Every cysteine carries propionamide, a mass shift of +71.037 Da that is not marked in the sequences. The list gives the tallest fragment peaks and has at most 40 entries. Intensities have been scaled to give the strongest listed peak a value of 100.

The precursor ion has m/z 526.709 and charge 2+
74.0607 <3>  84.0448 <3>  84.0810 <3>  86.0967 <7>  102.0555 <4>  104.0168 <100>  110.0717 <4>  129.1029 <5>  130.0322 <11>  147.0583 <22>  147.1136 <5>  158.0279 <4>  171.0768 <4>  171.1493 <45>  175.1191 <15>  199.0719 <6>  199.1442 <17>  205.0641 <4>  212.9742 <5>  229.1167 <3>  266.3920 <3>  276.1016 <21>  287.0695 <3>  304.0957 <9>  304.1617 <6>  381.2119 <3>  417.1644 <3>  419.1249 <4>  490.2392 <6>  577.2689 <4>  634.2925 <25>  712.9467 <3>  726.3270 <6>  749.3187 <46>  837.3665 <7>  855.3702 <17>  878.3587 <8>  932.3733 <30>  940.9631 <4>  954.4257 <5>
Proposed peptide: CEDGSWER
Probability: 0.99
Modifications: only the fixed ones; Formula: C42H61N13O17S; Share of listed intensity explained: 36%; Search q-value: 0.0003; Protein's organism: Bos taurus
Peaks accounted for:
74.0607 <3>(none)  84.0448 <3>(E-H2O immonium)  84.0810 <3>(none)  86.0967 <7>(none)  102.0555 <4>(E immonium)  104.0168 <100>(none)  110.0717 <4>(none)  129.1029 <5>(none)  130.0322 <11>(none)  147.0583 <22>(a1)  147.1136 <5>(none)  158.0279 <4>(none)  171.0768 <4>(none)  171.1493 <45>(none)  175.1191 <15>(y1)  199.0719 <6>(none)  199.1442 <17>(none)  205.0641 <4>(none)  212.9742 <5>(none)  229.1167 <3>(none)  266.3920 <3>(none)  276.1016 <21>(a2)  287.0695 <3>(none)  304.0957 <9>(b2)  304.1617 <6>(y2)  381.2119 <3>(none)  417.1644 <3>(none)  419.1249 <4>(b3)  490.2392 <6>(y3)  577.2689 <4>(y4)  634.2925 <25>(y5)  712.9467 <3>(none)  726.3270 <6>(none)  749.3187 <46>(y6)  837.3665 <7>(none)  855.3702 <17>(none)  878.3587 <8>(y7)  932.3733 <30>(none)  940.9631 <4>(none)  954.4257 <5>(none)

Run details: Derived from Bos taurus. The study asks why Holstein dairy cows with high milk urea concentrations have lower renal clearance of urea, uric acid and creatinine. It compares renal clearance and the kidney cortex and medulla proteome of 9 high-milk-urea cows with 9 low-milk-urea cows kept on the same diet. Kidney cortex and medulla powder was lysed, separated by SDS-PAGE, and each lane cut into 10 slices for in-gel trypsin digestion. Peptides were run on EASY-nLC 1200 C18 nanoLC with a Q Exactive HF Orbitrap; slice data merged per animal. Experimental condition: strain: German Holstein; material: kidney cortex and medulla; medium: total mixed ration, 15% crude protein. Protease: trypsin. Instrument | Q Exactive HF.